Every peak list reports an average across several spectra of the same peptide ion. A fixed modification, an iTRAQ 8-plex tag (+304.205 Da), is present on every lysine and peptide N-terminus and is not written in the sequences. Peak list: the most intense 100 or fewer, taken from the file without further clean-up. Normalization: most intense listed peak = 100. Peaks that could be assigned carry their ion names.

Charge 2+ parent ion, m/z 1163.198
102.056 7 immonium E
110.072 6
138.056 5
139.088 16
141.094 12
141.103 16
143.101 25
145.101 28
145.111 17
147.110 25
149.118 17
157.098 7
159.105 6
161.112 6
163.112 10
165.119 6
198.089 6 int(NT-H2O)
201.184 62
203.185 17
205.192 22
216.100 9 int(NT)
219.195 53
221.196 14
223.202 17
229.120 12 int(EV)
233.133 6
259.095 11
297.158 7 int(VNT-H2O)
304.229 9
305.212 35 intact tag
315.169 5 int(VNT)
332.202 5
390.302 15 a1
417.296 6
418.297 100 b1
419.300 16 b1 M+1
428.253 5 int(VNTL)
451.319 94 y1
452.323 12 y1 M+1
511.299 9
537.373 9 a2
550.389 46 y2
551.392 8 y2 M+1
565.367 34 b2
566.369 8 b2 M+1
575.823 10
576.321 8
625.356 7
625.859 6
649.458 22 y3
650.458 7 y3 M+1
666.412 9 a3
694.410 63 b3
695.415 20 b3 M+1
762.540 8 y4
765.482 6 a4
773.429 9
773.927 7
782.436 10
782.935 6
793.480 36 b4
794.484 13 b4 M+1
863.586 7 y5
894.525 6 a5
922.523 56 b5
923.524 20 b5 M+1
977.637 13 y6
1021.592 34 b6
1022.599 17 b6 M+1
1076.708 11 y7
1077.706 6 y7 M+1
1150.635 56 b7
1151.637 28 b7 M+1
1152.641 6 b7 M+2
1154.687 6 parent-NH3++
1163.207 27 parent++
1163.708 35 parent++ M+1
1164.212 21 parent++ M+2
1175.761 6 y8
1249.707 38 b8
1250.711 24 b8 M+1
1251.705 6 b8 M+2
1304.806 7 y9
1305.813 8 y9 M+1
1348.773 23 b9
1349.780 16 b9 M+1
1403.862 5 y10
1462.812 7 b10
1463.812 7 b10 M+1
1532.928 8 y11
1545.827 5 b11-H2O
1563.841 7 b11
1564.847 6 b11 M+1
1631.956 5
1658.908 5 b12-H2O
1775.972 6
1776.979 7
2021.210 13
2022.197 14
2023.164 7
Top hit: LFEVEVEVVNTLVVK 99%
Calculated mass: 2324.3817 Da | Share of listed intensity explained: 68% | Bond coverage: 14 of 14 | Source protein: Large ribosomal subunit protein uL23 (rplW, P0ADZ0) | Species: Escherichia coli

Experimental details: Sampled organism(s): Escherichia coli. How were the ions fragmented? By HCD.